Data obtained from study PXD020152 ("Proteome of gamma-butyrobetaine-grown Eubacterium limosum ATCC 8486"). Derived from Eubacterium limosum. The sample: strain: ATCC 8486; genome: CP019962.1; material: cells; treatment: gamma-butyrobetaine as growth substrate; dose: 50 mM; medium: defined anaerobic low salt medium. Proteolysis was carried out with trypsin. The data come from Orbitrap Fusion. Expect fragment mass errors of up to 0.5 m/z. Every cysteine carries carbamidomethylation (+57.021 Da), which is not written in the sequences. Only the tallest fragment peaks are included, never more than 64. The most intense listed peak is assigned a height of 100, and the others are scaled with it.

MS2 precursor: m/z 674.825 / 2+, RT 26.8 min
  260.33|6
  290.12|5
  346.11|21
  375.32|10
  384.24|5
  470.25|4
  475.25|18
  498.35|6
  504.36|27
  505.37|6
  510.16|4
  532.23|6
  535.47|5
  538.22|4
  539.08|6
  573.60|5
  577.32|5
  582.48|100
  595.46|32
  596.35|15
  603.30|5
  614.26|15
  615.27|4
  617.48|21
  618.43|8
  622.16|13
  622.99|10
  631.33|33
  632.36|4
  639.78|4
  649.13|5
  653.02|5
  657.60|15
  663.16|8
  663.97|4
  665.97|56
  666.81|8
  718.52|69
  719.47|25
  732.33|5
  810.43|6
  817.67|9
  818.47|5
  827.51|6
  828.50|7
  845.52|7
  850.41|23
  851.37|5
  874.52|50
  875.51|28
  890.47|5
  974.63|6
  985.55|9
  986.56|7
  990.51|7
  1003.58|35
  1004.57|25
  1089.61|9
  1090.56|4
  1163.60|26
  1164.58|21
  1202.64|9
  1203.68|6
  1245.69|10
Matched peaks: 260.33 (y2), 346.11 (b3), 375.32 (y3), 475.25 (b4), 504.36 (y4), 505.37 (y4 isotope), 532.23 (b5), 582.48 (y10^2+), 603.30 (a6), 614.26 (b6-17), 615.27 (b6-17 isotope), 617.48 (y5), 618.43 (y5 isotope), 631.33 (b6), 632.36 (b6 isotope), 665.97 (parent-18^2+), 718.52 (y6), 719.47 (y6 isotope), 732.33 (b7), 817.67 (y7), 818.47 (y7 isotope), 827.51 (b8-18), 828.50 (b8-17), 845.52 (b8), 874.52 (y8), 875.51 (y8 isotope), 974.63 (b9), 985.55 (y9-18), 1003.58 (y9), 1004.57 (y9 isotope), 1089.61 (b10), 1090.56 (b10 isotope), 1163.60 (y10), 1164.58 (y10 isotope), 1202.64 (b11), 1203.68 (b11 isotope)
Suggested sequence: NACEGVTIEDLK, probability 0.99
Calculated mass: 1347.6340 Da | Cleavages seen: 10 of 11 | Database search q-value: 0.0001 | Order not fixed by the main ion series: N1-A2